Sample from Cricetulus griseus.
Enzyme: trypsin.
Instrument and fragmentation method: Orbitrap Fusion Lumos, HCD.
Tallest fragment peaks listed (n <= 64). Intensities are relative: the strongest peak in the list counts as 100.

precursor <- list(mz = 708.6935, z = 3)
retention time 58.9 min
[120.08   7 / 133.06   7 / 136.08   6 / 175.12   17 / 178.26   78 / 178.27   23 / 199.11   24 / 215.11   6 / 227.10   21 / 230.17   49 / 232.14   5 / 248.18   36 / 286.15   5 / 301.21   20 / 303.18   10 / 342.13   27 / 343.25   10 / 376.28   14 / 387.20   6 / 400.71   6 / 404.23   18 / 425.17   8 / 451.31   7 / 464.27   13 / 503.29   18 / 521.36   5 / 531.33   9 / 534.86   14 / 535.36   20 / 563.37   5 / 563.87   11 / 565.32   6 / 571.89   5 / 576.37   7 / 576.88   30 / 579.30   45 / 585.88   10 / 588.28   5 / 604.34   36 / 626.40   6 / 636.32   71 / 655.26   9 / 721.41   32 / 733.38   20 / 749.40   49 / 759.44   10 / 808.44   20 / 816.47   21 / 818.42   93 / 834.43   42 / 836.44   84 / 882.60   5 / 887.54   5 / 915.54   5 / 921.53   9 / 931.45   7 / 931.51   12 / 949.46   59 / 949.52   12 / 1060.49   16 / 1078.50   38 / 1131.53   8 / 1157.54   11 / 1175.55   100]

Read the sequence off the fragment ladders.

From precursor m/z 708.6935 and charge 3+, the neutral mass comes to 2123.059 Da.

y series | from C-terminus | start H2O + H+ (19.018):
y1 175.12: +156.10 = R
y2 232.14: +57.02 = G
y3 303.18: +71.04 = A
y4 404.23: +101.05 = T
y5 503.29: +99.06 = V
y6 604.34: +101.05 = T
y7 733.38: +129.04 = E
y8 834.43: +101.05 = T
y9 949.46: +115.03 = D
y10 1078.50: +129.04 = E
y11 1175.55: +97.05 = P
End of the y ladder to MH+: 948.52 = a stretch that the mass alone does not identify

From a start of one proton (1.007), the b ions read from the N-terminal end:
b1 301.21: +300.20 = A with the terminal +229.16
b2 464.27: +163.06 = Y
b3 579.30: +115.03 = D
b4 636.32: +57.02 = G
b5 749.40: +113.08 = L/I
b6 836.44: +87.04 = S
b7 949.52: +113.08 = L/I

It matches (+229.16)-AYDGLSLPEDTETVTAGR, which is 2123.059 Da by calculation. The ladders do not distinguish L from I.

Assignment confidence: 0.99
Fragment ions: Imm-Y 136.08, y1 175.12, int(PE-CO) 199.11, y2-NH3 215.11, int(PE) 227.10, cleaved tag 230.17, y2 232.14, y3-NH3 286.15, b1 301.21, y3 303.18, int(PED) 342.13, y4-NH3 387.20, y4 404.23, b2 464.27, y5 503.29, b3 579.30, y11^2+ 588.28, y6 604.34, b4 636.32, a5 721.41, y7 733.38, b5 749.40, a6 808.44, b6-H2O 818.42, y8 834.43, b6 836.44, a7 921.53, y9-H2O 931.45, b7-H2O 931.51, y9 949.46, b7 949.52, y10-H2O 1060.49, y10 1078.50, y11-H2O 1157.54, y11 1175.55